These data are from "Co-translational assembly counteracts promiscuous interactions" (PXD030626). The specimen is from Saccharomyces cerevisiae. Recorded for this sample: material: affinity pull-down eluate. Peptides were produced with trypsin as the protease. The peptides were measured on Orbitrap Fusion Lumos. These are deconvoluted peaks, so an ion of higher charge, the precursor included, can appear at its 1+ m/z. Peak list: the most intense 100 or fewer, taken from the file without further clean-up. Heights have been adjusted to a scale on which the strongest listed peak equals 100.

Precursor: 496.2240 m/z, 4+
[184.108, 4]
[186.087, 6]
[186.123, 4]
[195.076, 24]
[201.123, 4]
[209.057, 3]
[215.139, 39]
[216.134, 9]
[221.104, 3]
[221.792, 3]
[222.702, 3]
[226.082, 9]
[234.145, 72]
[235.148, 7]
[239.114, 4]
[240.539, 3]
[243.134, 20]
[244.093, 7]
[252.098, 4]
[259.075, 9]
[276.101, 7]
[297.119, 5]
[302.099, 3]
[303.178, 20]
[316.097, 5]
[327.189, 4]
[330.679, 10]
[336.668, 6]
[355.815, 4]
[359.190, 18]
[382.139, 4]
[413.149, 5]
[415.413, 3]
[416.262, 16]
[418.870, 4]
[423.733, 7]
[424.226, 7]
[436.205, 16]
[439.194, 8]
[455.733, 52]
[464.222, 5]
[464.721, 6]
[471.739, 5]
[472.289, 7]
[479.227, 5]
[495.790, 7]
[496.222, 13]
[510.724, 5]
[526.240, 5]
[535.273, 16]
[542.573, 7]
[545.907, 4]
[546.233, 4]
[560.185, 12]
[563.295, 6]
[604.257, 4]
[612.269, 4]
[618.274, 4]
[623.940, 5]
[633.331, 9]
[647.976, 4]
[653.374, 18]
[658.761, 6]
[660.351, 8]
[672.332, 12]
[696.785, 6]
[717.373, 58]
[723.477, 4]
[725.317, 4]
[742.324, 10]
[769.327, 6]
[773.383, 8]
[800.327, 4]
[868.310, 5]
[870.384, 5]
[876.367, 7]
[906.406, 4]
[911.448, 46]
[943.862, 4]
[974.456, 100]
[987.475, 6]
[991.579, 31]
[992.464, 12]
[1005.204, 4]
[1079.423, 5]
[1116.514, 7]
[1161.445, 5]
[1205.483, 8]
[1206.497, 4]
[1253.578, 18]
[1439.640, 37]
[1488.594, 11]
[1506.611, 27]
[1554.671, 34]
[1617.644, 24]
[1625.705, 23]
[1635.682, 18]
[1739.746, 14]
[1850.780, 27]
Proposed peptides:
1. IENADGEHEDVTHVSDSK (0.99)
Formula: C80H124N24O35 | Theoretical neutral mass: 1980.8661 Da | Mass error: +0.4 ppm | Matched intensity: 35% | Backbone bonds with an ion: 12 of 17 | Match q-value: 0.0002 | Protein: MAP kinase kinase kinase SSK2 (SSK2, P53599) | Organism: Saccharomyces cerevisiae
Annotated peaks: 215.139: a2, 216.134: y2-H2O, 234.145: y2, 235.148: y2 M+1, 243.134: b2, 244.093: ADG internal, 302.099: DGE internal, 336.668: y6++, 382.139: HED internal, 436.205: y4, 439.194: HVSD internal, 496.222: prec++++, 535.273: y5, 542.573: y15+++, 672.332: y6, 769.327: y14-NH3++, 773.383: y7, 870.384: y16++, 987.475: y9, 1116.514: y10, 1253.578: y11, 1439.640: y13, 1554.671: y14, 1625.705: y15, 1739.746: y16, 1850.780: y17-H2O